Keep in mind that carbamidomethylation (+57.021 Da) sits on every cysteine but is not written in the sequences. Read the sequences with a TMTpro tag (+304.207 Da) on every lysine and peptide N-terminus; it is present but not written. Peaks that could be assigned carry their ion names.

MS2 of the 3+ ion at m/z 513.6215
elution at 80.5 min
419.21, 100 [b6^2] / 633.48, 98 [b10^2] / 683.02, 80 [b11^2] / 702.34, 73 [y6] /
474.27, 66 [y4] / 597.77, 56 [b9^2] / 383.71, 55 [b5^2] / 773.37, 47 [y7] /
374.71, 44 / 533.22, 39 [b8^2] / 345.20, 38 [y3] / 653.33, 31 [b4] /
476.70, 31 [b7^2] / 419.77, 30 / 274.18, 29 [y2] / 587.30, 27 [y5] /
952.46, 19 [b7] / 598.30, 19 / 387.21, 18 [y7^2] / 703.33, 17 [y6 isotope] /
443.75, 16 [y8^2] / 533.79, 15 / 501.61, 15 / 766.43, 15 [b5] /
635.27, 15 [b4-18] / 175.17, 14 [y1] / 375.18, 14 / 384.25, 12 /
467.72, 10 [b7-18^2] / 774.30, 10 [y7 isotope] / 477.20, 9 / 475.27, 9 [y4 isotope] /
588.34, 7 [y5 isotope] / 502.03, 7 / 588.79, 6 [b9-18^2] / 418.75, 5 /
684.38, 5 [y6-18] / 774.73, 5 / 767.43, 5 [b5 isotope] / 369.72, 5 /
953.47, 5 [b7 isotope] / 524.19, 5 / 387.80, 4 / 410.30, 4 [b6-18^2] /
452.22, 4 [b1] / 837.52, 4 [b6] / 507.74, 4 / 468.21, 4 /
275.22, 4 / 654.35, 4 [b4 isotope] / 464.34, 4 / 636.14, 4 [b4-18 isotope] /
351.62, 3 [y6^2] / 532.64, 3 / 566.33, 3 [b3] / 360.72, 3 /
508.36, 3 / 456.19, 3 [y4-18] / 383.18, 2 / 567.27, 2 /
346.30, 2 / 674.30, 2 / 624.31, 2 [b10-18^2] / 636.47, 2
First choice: FGGSLADLEAVR - secure
PTMs: only the fixed ones | Elemental formula: C62[13C]7H112N16[15N]2O21 | Monoisotopic mass: 1537.8425 Da | Error: +0.1 ppm | Share of listed intensity explained: 81% | Bonds covered: 10 of 11 | Species: Streptomyces formicae | Precursor neutral mass: 1537.843 Da | Stretches of unproven order: none

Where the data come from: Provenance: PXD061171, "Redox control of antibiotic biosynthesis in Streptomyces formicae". Organism of origin: Streptomyces formicae. The sample: material: whole-cell biomass; medium: SFM agar; time: 5 days growth. Enzyme used for proteolysis: trypsin. How were the spectra acquired? On Orbitrap Eclipse, using CID. Fragment tolerance: 0.5 m/z.